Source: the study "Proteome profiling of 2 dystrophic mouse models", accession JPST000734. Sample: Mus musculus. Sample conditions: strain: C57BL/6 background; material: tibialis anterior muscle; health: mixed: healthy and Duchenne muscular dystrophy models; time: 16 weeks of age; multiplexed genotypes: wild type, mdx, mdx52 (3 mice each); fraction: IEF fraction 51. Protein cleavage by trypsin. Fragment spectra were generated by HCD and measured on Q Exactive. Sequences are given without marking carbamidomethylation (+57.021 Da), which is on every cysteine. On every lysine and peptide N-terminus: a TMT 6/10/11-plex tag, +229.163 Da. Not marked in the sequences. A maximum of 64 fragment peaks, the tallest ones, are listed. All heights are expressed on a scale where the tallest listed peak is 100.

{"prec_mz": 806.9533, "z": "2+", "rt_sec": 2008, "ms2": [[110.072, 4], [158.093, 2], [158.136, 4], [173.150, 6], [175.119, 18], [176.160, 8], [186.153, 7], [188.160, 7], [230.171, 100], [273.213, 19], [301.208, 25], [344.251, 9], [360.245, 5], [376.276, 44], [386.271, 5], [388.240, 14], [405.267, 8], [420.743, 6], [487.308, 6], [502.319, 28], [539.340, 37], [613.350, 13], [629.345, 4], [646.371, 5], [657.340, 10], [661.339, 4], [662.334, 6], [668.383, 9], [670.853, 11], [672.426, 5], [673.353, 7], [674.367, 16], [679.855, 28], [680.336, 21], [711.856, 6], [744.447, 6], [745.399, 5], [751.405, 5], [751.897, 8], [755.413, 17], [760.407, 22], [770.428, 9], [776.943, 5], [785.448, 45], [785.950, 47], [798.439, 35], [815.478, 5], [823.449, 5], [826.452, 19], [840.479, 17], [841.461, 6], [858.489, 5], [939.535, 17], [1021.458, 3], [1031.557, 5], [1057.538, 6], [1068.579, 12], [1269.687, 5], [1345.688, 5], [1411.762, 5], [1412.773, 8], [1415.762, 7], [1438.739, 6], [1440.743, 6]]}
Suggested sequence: ASR(cit)EIASEYK - 0.65; another sequence or form - 0.35
Neutral mass: 1611.892 Da
Fragment ions: 230.17 is tag ion; 376.28 is y1; 539.34 is y2; 798.44 is p-NH3++; 301.21 is b1; 273.21 is a1; 826.45 is y5; 939.54 is y6; 755.41 is y4; 840.48 is b6-H2O; 674.37 is b4; 388.24 is b2; 1068.58 is y7; 657.34 is b4-NH3; 770.43 is b5-NH3; 668.38 is y3; 420.74 is b6-H2O++; 841.46 is b6-NH3; 1057.54 is b8-NH3; 360.25 is a2; 646.37 is a4; 858.49 is b6